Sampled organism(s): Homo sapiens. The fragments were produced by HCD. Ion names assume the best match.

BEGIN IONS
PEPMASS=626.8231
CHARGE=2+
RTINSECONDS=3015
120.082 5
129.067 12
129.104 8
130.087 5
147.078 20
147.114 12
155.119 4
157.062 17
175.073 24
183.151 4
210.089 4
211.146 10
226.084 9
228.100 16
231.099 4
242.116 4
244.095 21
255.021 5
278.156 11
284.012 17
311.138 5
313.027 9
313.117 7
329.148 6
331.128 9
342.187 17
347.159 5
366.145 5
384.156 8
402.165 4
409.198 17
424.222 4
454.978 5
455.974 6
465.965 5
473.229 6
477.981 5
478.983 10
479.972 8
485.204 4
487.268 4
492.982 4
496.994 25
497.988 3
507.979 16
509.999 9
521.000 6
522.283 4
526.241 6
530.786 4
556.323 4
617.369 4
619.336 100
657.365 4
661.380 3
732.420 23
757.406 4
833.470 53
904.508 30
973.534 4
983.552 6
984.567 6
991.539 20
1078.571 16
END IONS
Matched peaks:
147.114 y1
278.156 y2
409.198 y3
522.283 y4
619.336 y5
732.420 y6
833.470 y7
904.508 y8
991.539 y9
1078.571 y10
175.073 b2
129.104 y1-18
130.087 y1-17
973.534 y9-18
487.268 y9-18(2+)
530.786 y10-18(2+)
157.062 b2-18
244.095 b3-18
331.128 b4-18
402.165 b5-18
147.078 a2
183.151 internal LP-28
211.146 internal LP
342.187 internal PLM
347.159 internal SSAT
473.229 internal PLMM
Proposed peptide: SSSSATLPLMMK (high, 99%)
Modifications: none | Chemical formula: C52H93N13O18S2 | Monoisotopic mass: 1251.6203 Da | Matched intensity: 63% | Cleavages seen: 10 of 11 | Source protein: Neutral amino acid transporter B(0) (SLC1A5, Q15758) | Protein's organism: Homo sapiens | Residues whose order the peaks leave open: none